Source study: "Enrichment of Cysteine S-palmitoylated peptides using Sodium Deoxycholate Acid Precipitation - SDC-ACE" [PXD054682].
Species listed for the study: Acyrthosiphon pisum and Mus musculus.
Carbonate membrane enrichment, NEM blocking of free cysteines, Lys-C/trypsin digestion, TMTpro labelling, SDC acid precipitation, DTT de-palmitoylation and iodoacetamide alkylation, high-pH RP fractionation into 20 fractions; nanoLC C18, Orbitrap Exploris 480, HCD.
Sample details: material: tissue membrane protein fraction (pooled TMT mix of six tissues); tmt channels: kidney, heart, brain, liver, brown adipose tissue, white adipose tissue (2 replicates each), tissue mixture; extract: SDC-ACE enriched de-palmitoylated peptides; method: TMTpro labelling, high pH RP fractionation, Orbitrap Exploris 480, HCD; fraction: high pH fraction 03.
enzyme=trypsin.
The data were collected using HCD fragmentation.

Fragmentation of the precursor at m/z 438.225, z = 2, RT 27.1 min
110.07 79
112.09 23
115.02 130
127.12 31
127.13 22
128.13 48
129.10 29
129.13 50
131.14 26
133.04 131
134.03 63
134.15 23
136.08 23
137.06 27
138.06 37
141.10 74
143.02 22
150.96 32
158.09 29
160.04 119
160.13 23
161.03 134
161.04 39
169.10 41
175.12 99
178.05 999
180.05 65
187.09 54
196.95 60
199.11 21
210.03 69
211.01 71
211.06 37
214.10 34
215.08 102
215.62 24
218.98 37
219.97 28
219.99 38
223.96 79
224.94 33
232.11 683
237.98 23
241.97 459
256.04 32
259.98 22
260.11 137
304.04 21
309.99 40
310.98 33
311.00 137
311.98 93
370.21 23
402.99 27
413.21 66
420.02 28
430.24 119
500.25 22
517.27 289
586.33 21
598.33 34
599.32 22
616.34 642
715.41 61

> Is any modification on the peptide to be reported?
Yes, the peptide bears carbamidomethylation on C1.

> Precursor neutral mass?
Subtract 1.00728 from the m/z and multiply the result by 2: 874.435 Da.

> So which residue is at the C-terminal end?
Arginine (R)

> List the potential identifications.
C[+57.0215]VVSPTGR (prob. 0.99)

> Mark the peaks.
m/z 175.12: y(1)
m/z 430.24: y(4)
m/z 215.62: y(4)^2
m/z 517.27: y(5)
m/z 616.34: y(6)
m/z 715.41: y(7)
m/z 260.11: b(2)
m/z 158.09: y(1)-NH3
m/z 413.21: y(4)-NH3
m/z 500.25: y(5)-NH3
m/z 598.33: y(6)-H2O
m/z 599.32: y(6)-NH3
m/z 133.04: a(1)
m/z 232.11: a(2)
m/z 112.09: R-NH3 immonium